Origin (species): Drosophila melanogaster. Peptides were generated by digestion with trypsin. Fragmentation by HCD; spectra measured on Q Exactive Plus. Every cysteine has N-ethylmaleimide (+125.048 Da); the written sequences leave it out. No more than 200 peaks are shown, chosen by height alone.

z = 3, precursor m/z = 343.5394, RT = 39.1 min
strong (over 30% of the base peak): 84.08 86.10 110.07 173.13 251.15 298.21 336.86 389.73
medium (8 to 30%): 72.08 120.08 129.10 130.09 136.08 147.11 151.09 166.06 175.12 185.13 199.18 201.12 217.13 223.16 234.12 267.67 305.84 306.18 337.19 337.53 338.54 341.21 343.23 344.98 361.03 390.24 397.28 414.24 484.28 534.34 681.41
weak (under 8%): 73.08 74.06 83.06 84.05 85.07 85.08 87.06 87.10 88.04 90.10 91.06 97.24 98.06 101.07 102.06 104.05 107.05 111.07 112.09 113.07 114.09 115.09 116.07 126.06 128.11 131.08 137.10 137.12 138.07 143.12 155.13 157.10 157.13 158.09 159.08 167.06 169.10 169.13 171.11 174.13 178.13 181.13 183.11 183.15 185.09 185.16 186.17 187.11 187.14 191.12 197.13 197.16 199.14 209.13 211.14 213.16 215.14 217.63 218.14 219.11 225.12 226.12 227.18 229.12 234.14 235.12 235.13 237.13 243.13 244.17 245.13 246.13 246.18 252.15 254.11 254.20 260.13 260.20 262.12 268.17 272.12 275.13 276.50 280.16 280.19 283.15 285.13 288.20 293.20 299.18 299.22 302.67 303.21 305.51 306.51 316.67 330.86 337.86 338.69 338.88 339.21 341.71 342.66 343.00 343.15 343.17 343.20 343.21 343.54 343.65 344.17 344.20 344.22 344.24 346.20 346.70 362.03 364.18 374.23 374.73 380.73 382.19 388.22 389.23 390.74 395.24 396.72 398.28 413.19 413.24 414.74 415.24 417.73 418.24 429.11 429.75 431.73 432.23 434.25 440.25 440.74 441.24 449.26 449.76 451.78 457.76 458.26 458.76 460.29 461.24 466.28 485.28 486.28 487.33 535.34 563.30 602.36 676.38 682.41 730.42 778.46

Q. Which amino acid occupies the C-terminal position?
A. R (arginine).

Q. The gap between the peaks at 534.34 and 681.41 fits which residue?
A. The spacing of 147.07 matches phenylalanine (F), whose residue mass is 147.07.

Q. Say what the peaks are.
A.
72.08: imm V
73.08: imm V isotope
86.10: imm L/I
87.10: imm L/I isotope
110.07: imm H
111.07: imm H isotope
120.08: imm F
185.13: y1
199.14: y3(2+)
223.16: a2
251.15: b2
252.15: b2 isotope
267.67: y4(2+)
268.17: y4(2+) isotope
298.21: y2
299.22: y2 isotope
305.84: y7(3+)
306.18: y7(3+) isotope
306.51: y7(3+) 2nd isotope
316.67: b5(2+)
341.21: y5(2+)
341.71: y5(2+) isotope
343.54: prec(3+)
382.19: internal HPF
389.73: y6(2+)
390.24: y6(2+) isotope
390.74: y6(2+) 2nd isotope
397.28: y3
398.28: y3 isotope
534.34: y4
535.34: y4 isotope
681.41: y5
682.41: y5 isotope
778.46: y6

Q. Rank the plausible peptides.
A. LHPFHVIR[Label:13C(6)15N(4)] (confidence 99%)